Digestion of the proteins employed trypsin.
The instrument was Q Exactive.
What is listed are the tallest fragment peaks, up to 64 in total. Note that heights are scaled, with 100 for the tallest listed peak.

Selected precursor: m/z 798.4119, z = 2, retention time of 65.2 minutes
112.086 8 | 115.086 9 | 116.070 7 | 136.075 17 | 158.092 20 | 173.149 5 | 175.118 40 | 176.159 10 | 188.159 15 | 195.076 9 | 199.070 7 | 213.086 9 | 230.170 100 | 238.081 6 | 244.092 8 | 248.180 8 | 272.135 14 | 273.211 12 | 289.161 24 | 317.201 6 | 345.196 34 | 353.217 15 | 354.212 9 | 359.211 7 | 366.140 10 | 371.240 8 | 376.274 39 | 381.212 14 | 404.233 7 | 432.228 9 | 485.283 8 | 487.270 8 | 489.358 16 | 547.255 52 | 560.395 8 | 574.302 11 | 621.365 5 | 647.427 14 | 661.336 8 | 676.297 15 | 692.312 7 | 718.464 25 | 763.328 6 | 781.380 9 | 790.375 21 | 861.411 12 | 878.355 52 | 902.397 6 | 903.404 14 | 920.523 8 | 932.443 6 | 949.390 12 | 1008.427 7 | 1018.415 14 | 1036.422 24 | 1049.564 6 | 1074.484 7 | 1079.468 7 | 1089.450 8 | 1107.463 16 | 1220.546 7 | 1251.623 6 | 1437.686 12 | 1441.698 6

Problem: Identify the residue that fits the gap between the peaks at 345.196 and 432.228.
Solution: The gap is 87.032, which matches serine (S), residue mass 87.032.

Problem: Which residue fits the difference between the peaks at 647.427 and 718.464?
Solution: The distance between the peaks is 71.037, which fits the residue mass of alanine (A), 71.037.

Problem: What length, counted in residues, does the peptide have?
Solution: 11 residues.

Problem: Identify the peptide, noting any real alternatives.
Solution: [TMT6plex]-DSDESDASALK[TMT6plex]
Confidence: confident

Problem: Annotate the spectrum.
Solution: 230.170 tag ion; 317.201 a1; 345.196 b1; 376.274 y1; 404.233 a2; 432.228 b2; 489.358 y2; 547.255 b3; 560.395 y3; 647.427 y4; 676.297 b4; 718.464 y5; 763.328 b5; 878.355 b6; 920.523 y7; 949.390 b7; 1008.427 a8; 1018.415 b8-H2O; 1036.422 b8; 1049.564 y8; 1079.468 a9; 1089.450 b9-H2O; 1107.463 b9; 1220.546 b10; 1251.623 y10